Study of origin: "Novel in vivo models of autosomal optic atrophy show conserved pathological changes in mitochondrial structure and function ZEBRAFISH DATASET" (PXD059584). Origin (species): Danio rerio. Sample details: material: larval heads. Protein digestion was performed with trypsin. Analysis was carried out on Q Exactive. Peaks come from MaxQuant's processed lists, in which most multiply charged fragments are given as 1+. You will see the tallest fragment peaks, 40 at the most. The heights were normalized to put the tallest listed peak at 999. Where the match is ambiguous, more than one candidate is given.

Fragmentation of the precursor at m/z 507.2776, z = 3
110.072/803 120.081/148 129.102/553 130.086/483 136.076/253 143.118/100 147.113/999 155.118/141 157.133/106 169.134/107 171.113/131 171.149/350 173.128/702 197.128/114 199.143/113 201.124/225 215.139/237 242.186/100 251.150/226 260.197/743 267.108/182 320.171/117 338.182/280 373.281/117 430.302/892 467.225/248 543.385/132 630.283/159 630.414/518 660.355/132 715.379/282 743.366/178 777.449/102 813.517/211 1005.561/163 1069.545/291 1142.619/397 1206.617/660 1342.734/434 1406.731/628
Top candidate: LSLHEYM(+15.99)SIGLLK
Estimated confidence: 0.99
Competing matches: none found
Mods: oxidation on M7; Elemental formula: C69H114N16O20S; Explained intensity: 85%; Bond coverage: 10 of 12
Matched peaks: {"imm. H": 110.07, "y1-H2O": 129.10, "y1-NH3": 130.09, "imm. Y": 136.08, "int(IG-CO)": 143.12, "y1": 147.11, "int(IG)": 171.11, "a2": 173.13, "b2": 201.12, "y2-H2O": 242.19, "int(LH)": 251.15, "y2": 260.20, "int(HE)": 267.11, "int(SLH-H2O)": 320.17, "int(SLH)": 338.18, "y3": 373.28, "y4": 430.30, "int(SLHE)": 467.23, "y5": 543.39, "y6": 630.41, "y11++": 660.36, "a6": 715.38, "b6": 743.37, "y7": 777.45, "y9-CH4SO": 1005.56, "y10-CH4SO": 1142.62, "y10": 1206.62, "y12-CH4SO": 1342.73, "y12": 1406.73}